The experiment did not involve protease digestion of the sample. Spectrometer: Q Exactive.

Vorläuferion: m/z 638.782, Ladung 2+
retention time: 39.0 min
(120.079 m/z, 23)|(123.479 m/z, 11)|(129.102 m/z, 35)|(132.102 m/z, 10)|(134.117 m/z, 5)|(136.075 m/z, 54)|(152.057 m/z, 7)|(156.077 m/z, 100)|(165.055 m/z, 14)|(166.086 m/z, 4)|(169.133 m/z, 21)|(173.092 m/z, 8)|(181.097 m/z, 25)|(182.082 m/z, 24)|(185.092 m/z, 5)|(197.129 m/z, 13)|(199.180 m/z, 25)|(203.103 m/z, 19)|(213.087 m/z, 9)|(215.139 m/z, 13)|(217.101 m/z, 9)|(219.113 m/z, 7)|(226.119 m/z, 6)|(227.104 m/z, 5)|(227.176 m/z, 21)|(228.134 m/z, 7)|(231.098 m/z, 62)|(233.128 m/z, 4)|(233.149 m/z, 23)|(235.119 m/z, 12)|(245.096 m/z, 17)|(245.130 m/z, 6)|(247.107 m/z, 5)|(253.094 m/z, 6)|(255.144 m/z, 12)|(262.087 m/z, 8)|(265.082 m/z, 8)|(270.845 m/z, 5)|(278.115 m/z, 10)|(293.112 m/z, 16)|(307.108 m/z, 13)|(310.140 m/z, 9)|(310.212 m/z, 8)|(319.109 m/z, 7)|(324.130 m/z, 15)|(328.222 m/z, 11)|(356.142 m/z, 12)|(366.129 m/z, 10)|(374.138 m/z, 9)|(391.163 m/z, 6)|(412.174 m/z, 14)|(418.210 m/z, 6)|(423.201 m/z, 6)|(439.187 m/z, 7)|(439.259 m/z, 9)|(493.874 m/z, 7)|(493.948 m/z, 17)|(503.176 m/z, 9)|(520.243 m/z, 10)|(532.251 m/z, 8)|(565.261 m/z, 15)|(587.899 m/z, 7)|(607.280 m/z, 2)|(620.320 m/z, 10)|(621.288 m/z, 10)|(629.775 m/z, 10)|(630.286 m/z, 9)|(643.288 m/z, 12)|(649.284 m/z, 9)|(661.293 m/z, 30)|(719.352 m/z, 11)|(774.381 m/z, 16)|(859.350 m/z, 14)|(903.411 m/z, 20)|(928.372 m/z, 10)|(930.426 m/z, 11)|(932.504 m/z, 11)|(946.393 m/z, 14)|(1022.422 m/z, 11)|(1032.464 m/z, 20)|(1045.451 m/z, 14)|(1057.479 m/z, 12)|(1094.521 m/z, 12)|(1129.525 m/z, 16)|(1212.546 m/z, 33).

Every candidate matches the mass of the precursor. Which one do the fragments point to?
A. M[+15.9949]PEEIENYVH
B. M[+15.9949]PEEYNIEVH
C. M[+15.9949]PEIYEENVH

A, that is, M[+15.9949]PEEIENYVH.

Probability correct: 99%
Fragment assignments: imm Y 136.075, y1 156.077, b2-64 181.097, a2 217.101, b2 245.096, y2 255.144, b3-64 310.140, int(PEE) 356.142, b3 374.138, y3 418.210, b4 503.176, int(IENY) 520.243, y4 532.251, y9^2 565.261, precursor-18^2 629.775, y5-18 643.288, y5 661.293, y6 774.381, b7 859.350, y7 903.411, b8 1022.422, y8 1032.464, b9-64 1057.479, y9 1129.525